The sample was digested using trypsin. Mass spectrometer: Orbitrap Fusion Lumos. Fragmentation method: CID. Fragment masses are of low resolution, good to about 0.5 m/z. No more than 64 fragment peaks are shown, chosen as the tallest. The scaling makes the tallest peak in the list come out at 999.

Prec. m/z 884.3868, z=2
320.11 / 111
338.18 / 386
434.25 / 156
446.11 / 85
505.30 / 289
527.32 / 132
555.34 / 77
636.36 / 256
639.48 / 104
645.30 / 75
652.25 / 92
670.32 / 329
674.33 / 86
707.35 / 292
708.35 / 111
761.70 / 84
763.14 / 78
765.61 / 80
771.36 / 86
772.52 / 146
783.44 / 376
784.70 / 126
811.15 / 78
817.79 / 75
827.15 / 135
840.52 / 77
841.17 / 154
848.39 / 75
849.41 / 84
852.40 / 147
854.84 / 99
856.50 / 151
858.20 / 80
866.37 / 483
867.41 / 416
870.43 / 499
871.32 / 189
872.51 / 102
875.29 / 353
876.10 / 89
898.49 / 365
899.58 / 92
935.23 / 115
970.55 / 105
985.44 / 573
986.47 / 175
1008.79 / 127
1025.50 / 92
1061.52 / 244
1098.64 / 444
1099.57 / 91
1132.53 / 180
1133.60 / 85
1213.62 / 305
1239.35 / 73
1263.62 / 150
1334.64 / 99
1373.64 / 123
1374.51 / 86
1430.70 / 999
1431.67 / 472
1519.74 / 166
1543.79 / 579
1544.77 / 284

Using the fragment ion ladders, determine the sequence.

The precursor, m/z 884.3868 with charge state 2+, has neutral mass 1766.759 Da.

y series, C-terminal residue first, counted from water plus a proton (19.018):
y? 434.25: +415.23 = a gap (residues unknown)
y? 505.30: +71.05 = A
y? 636.36: +131.06 = M
y? 707.35: +70.99 = A
y? 870.43: +163.08 = Y
y? 985.44: +115.01 = D
y? 1098.64: +113.20 = L/I
y? 1213.62: +114.98 = D
y? 1373.64: +160.02 = C(+57.02)
y? 1430.70: +57.06 = G
y? 1543.79: +113.09 = L/I
What remains between the final y ion and the whole peptide (MH+)? 223.98 = a gap consistent with H + S

Take a proton (1.007) as the start and read the b series from the N-terminus:
b? 338.18: +337.17 = a gap (residues unknown)
b? 555.34: +217.16 = a gap consistent with C(+57.02) + G
b? 670.32: +114.98 = D
b? 783.44: +113.12 = L/I
b? 898.49: +115.05 = D
b? 1061.52: +163.03 = Y
b? 1132.53: +71.01 = A
b? 1263.62: +131.09 = M
b? 1334.64: +71.02 = A
The whole peptide (MH+ - H2O) lies 415.12 above the last b ion, matching a gap (residues unknown)

These singly charged ions give only part of the sequence: [223.98]LGC[Carbamidomethyl]DLDYAMA[415.23]. Any L could be I.

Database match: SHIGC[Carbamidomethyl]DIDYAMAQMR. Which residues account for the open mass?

223.98: SH, 224.091 by calculation
415.23: QMR, 415.200 by calculation
The peptide's calculated mass is 1766.754 Da.

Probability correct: 0.99
Fragment annotation:
434.25 → y3
505.30 → y4
636.36 → y5
707.35 → y6
870.43 → y7
985.44 → y8
1098.64 → y9
1213.62 → y10
1373.64 → y11
1430.70 → y12
1543.79 → y13
772.52 → y13 2+
841.17 → y14 2+
338.18 → b3
555.34 → b5
670.32 → b6
783.44 → b7
898.49 → b8
1061.52 → b9
1132.53 → b10
1263.62 → b11
1334.64 → b12
852.40 → y7-H2O
652.25 → b6-H2O
527.32 → a5
875.29 → p-H2O 2+
708.35 → y6 M+1
871.32 → y7 M+1
899.58 → b8 M+1
986.47 → y8 M+1
1099.57 → y9 M+1
1133.60 → b10 M+1
1374.51 → y11 M+1
1431.67 → y12 M+1
1544.77 → y13 M+1